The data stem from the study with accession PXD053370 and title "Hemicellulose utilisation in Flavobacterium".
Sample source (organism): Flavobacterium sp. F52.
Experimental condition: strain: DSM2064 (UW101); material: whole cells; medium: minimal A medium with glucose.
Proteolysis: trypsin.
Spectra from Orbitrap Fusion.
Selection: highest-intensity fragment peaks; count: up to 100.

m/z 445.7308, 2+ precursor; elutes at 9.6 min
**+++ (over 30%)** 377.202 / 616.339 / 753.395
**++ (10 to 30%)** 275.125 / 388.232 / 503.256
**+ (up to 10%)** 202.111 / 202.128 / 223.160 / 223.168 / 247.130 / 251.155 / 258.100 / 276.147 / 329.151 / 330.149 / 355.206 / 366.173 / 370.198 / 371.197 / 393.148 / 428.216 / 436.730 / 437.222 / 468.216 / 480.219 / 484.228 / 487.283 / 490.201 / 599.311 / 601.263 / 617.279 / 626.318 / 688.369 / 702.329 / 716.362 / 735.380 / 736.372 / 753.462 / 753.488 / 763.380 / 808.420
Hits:
  HHLDGGVR [almost certain, 99%]
Mods: none; Monoisotopic mass: 889.4518 Da; Precursor mass error: -5.4 ppm; Share of listed intensity explained: 84%; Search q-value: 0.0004; Protein: Small ribosomal subunit protein bS16 (rpsP, A0A1G5BCA0); Residues: 83-90; Measured neutral mass: 889.447 Da; Residues whose order the peaks leave open: V7-R8
Peak assignments: a2 247.130, b2 275.125, int HLD 366.173, b3-H2O 370.198, y4-NH3 371.197, y7²⁺ 377.202, y4 388.232, precursor-H2O²⁺ 436.730, precursor-NH3²⁺ 437.222, y5 503.256, y6-NH3 599.311, y6 616.339, b6 617.279, y7-H2O 735.380, y7-NH3 736.372, y7 753.395